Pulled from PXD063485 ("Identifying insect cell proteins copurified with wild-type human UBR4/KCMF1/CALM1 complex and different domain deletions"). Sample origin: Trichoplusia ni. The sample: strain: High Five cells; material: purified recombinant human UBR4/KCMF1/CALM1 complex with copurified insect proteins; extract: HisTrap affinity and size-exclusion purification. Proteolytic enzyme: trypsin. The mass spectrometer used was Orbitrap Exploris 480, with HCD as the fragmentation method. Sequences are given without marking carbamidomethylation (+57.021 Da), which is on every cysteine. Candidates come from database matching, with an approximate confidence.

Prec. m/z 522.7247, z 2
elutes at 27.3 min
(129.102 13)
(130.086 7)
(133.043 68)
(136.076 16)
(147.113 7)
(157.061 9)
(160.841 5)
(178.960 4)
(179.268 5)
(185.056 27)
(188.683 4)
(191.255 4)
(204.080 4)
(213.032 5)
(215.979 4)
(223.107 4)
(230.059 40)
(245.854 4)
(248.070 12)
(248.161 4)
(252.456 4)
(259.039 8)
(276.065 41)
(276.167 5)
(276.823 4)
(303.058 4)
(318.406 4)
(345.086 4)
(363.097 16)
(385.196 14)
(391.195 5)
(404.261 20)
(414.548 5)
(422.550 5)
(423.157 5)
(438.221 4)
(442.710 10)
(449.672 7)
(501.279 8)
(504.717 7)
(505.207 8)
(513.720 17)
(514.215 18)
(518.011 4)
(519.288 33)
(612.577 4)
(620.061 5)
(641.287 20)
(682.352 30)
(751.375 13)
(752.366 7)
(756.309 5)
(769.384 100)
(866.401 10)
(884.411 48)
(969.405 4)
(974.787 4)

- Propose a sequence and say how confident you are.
  1) CDSYDRTK	very high

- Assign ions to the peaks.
  129.102: y1-H2O; 130.086: y1-NH3; 133.043: a1; 136.076: immonium Y; 147.113: y1; 248.070: a2; 248.161: y2; 276.065: b2; 345.086: b3-H2O; 363.097: b3; 385.196: y6^2; 404.261: y3; 442.710: y7^2; 449.672: b7^2; 501.279: y4-H2O; 513.720: p-H2O^2; 514.215: p-NH3^2; 519.288: y4; 682.352: y5; 751.375: y6-H2O; 769.384: y6; 866.401: y7-H2O; 884.411: y7

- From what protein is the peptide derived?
  Protein purity of essence (LOC113494523, A0A7E5VK81), residues 4225 to 4232.